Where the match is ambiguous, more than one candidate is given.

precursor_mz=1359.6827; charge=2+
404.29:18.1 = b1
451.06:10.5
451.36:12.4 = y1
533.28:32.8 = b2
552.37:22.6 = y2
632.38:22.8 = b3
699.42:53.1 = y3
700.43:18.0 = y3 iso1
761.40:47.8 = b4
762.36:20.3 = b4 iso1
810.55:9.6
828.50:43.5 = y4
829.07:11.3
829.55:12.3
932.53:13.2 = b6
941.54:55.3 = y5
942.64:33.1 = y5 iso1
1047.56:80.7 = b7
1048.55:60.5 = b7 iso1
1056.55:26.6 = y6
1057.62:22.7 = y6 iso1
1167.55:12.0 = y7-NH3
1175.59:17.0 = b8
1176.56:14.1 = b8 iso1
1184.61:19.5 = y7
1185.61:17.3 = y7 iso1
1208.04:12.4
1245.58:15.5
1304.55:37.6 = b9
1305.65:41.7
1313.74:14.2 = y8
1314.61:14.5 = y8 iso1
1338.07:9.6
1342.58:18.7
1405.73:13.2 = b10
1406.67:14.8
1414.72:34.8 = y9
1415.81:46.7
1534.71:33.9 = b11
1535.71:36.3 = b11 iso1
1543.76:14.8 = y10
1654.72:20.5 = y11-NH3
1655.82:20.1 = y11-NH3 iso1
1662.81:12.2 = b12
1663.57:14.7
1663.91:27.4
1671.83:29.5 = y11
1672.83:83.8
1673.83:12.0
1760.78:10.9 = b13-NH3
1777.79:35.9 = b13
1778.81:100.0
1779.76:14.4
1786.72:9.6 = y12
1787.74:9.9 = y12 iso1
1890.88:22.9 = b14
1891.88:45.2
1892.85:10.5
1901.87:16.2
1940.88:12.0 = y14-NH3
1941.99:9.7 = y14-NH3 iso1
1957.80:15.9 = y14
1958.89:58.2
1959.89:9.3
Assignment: (tmtpro)-VEVEGNDQETEQDIEFTK(tmtpro)
Confidence in the match: near certain
Next best: none
Mods: a TMTpro tag on the N-terminus and a TMTpro tag on K18
Precursor mass error: -0.7 ppm
Intensity explained: 64%
Bond coverage: 16 of 17
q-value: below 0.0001
From protein: Putative sporulation-control protein (KY5_1696, A0A291Q5K7)
Protein's organism: Streptomyces formicae

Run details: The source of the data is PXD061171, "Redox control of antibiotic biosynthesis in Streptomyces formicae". The sample originates from Streptomyces formicae. Experimental condition: material: whole-cell biomass; medium: SFM agar; time: 5 days growth. The sample was digested using trypsin. Data were collected with CID fragmentation on Orbitrap Eclipse. Expect fragment mass errors of up to 0.5 m/z.